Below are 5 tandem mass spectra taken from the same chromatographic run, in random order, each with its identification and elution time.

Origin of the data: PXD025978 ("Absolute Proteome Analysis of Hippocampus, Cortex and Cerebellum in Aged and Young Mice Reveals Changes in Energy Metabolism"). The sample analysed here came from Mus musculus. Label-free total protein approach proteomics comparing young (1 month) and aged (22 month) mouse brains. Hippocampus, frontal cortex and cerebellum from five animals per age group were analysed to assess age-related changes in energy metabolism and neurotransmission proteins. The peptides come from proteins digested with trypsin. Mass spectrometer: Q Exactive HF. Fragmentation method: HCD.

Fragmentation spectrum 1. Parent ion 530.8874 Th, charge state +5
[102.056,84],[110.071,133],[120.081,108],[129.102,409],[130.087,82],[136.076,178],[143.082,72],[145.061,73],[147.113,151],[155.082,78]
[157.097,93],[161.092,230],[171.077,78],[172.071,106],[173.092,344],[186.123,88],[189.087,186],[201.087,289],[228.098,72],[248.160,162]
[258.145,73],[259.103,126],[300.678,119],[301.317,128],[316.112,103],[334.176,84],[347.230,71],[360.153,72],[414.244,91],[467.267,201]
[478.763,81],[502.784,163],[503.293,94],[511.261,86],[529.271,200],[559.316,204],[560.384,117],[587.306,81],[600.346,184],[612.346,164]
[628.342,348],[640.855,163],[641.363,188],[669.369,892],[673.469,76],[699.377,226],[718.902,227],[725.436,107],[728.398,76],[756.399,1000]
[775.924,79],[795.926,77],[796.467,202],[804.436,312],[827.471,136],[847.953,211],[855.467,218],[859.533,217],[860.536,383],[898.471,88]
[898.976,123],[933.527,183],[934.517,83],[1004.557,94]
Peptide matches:
* DGRISVAGVTSGNVGYLAHAIHQVTK | 0.99
Explained peaks:
110.07 → imm(H)
129.10 → y(1)-H2O
130.09 → y(1)-NH3
136.08 → imm(Y)
145.06 → a(2)
147.11 → y(1)
157.10 → internal GV
161.09 → internal TS-CO
171.08 → internal TS-H2O
172.07 → internal GN
189.09 → internal TS
248.16 → y(2)
258.15 → internal SVA
259.10 → internal SGN
334.18 → internal GYL
347.23 → y(3)
360.15 → internal TSGN
414.24 → internal GRIS
467.27 → y(8)(2+)
478.76 → b(10)(2+)
502.78 → y(9)(2+)
511.26 → b(5)-H2O
529.27 → b(5)
600.35 → a(6)
612.35 → y(5)
628.34 → b(6)
640.86 → y(11)(2+)
669.37 → y(12)(2+)
699.38 → b(7)
718.90 → y(13)(2+)
725.44 → y(6)
756.40 → b(8)
775.92 → y(14)(2+)
795.93 → y(15)-NH3(2+)
796.47 → y(7)
804.44 → y(15)(2+)
827.47 → a(9)
847.95 → y(16)(2+)
855.47 → b(9)
898.47 → y(17)(2+)
898.98 → y(17)(2+)+i
933.53 → y(8)
1004.56 → y(9)
RT (min): 83.3

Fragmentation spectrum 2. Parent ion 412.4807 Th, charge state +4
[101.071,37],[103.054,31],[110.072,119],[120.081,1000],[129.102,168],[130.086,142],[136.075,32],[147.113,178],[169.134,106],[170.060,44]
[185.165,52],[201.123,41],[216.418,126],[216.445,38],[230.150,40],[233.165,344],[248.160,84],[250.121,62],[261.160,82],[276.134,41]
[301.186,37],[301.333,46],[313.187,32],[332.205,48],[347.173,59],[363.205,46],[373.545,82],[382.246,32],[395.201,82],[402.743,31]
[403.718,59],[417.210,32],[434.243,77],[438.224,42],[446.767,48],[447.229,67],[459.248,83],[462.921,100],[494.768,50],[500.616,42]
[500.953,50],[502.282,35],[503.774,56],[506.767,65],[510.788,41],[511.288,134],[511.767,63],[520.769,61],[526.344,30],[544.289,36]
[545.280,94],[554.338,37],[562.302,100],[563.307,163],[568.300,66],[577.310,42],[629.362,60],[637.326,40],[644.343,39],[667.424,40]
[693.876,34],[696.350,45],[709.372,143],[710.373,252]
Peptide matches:
* FLVQRGIHDSFVTK | 0.99
Explained peaks:
101.07 → imm(Q)
110.07 → imm(H)
120.08 → imm(F)
129.10 → y(1)-H2O
130.09 → y(1)-NH3
147.11 → y(1)
201.12 → internal VT
230.15 → y(2)-H2O
233.17 → a(2)
248.16 → y(2)
261.16 → b(2)
417.21 → y(7)(2+)
462.92 → y(12)(3+)
500.62 → y(13)(3+)
500.95 → y(13)(3+)+i
568.30 → b(10)-H2O(2+)
577.31 → b(10)(2+)
644.34 → y(11)(2+)
693.88 → y(12)(2+)
696.35 → y(6)
RT (min): 53.4

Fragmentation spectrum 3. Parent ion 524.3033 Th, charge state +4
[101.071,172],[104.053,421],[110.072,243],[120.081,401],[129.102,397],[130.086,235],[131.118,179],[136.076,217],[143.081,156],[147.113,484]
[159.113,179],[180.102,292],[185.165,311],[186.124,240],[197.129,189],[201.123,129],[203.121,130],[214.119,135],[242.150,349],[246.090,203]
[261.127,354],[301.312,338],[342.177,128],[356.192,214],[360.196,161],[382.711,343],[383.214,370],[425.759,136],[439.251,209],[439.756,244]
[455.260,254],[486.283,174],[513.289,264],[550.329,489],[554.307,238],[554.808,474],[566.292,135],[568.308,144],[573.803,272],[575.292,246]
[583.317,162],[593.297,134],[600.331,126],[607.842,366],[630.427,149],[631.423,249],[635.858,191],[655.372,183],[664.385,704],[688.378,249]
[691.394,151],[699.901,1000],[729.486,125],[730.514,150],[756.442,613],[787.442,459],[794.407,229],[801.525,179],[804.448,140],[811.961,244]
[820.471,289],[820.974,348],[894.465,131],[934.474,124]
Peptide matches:
* LQNVQIALDYLRHRQVK | 0.99
Explained peaks:
101.07 → imm(Q)
110.07 → imm(H)
129.10 → y(1)-H2O
130.09 → y(1)-NH3
136.08 → imm(Y)
147.11 → y(1)
242.15 → b(2)
342.18 → internal QNV
356.19 → b(3)
455.26 → b(4)
550.33 → y(8)(2+)
566.29 → b(5)-NH3
583.32 → b(5)
607.84 → y(9)(2+)
655.37 → y(10)-H2O(2+)
664.39 → y(10)(2+)
691.39 → y(11)-NH3(2+)
699.90 → y(11)(2+)
756.44 → y(12)(2+)
811.96 → y(13)-NH3(2+)
820.47 → y(13)(2+)
820.97 → y(13)(2+)+i
RT (min): 70.2

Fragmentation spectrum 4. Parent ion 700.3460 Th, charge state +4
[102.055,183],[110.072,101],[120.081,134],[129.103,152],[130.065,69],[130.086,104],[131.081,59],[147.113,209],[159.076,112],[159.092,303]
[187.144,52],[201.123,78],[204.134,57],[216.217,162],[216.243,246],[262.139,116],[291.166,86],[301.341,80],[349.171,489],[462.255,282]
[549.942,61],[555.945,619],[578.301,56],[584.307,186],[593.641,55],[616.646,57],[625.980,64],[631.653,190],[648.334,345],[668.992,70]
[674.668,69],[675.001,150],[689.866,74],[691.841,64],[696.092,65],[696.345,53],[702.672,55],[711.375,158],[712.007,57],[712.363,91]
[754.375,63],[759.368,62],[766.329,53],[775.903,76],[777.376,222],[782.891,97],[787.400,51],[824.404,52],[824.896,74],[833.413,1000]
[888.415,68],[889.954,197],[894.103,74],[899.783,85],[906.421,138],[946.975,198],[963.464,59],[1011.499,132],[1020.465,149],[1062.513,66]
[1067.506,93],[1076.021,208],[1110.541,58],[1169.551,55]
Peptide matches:
* TGEVMRILPRMHEDINEEWISDK | 0.99
Explained peaks:
102.06 → imm(E)
110.07 → imm(H)
129.10 → y(1)-H2O
130.09 → y(1)-NH3
131.08 → a(2)
147.11 → y(1)
159.08 → b(2)
159.09 → imm(W)
201.12 → internal IS
262.14 → y(2)
349.17 → y(3)
462.26 → y(4)
555.95 → b(14)(3+)
593.64 → b(15)(3+)
631.65 → b(16)(3+)
648.33 → y(5)
674.67 → b(17)(3+)
675.00 → b(17)(3+)+i
696.09 → prec-NH3(4+)
696.35 → prec-NH3(4+)+i
711.38 → b(12)(2+)
759.37 → y(6)-H2O
766.33 → internal PRMHED
775.90 → b(13)(2+)
777.38 → y(6)
824.40 → b(14)-H2O(2+)
824.90 → b(14)-NH3(2+)
833.41 → b(14)(2+)
888.42 → y(7)-H2O
889.95 → b(15)(2+)
899.78 → y(22)(3+)
906.42 → y(7)
946.98 → b(16)(2+)
1011.50 → b(17)(2+)
1020.47 → y(8)
1067.51 → b(18)-NH3(2+)
1076.02 → b(18)(2+)
Looks chimeric with: GWRDVTTFFSGK, 2+, precursor 700.85. Ions: y(2) 204.13, y(3) 291.17, y(7) 787.40, b(8) 963.46, b(9) 1110.54
RT (min): 80.6

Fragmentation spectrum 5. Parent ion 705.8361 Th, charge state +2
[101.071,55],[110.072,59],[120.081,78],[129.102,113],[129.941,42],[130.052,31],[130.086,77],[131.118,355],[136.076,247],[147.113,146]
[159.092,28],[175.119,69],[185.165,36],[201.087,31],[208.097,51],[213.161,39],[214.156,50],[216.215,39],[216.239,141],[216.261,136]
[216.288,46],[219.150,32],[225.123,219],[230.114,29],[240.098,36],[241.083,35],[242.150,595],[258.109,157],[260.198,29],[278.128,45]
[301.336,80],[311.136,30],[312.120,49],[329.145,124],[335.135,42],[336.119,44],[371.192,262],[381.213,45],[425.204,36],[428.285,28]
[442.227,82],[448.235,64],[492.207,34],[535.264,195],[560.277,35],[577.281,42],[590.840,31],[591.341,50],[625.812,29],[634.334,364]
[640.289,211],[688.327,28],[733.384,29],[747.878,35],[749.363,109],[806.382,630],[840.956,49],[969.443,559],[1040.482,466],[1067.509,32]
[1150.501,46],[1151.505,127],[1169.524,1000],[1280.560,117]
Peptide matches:
* IQEAYGDVSGLCR | 0.99
Explained peaks:
101.07 → imm(Q)
136.08 → imm(Y)
175.12 → y(1)
201.09 → internal EA
214.16 → a(2)
225.12 → b(2)-NH3
230.11 → internal QE-CO
240.10 → internal QE-H2O
242.15 → b(2)
258.11 → internal QE
278.13 → y(2)
311.14 → internal QEA-H2O
329.15 → internal QEA
336.12 → internal YGD
371.19 → b(3)
425.20 → b(4)-NH3
442.23 → b(4)
448.24 → y(4)
492.21 → internal QEAY
535.26 → y(5)
634.33 → y(6)
640.29 → y(12)-H2O(2+)
749.36 → y(7)
806.38 → y(8)
969.44 → y(9)
1040.48 → y(10)
1151.51 → y(11)-H2O
1169.52 → y(11)
1280.56 → y(12)-NH3
RT (min): 62.1